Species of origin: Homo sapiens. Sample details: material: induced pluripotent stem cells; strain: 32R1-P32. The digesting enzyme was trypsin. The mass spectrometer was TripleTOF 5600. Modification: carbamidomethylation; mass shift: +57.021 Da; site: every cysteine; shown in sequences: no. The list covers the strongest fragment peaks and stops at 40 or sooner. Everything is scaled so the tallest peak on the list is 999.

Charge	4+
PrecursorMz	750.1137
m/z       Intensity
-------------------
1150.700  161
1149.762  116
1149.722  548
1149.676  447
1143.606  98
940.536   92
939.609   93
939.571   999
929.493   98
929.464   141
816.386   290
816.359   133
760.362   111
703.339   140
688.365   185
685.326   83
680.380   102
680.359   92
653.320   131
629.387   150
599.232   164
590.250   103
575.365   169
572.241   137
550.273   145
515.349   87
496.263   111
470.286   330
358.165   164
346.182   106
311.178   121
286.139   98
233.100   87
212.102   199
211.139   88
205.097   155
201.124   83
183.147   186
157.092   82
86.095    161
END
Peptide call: TMLEDLGMDDEGDDDPVPLPNVNAAILK (0.90)
Monoisotopic mass: 2996.3995 Da | Bond coverage: 9 of 27 | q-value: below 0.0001 | Organism: Homo sapiens | Order not shown by the fragments: T1-M2, E4-D5, M8-V17, P18-L19, P20-V22, A24-K28
What each peak is:
515.349	y5+
629.387	y6+
939.571	y9+
470.286	y9++
1149.722	y11+
575.365	y11++
233.100	b2+
346.182	b3+
590.250	b5+
703.339	b6+
760.362	b7+
572.241	b5-H2O+
685.326	b6-H2O+
205.097	a2+
286.139	int. DLG
358.165	int. LED
86.095	imm. L/I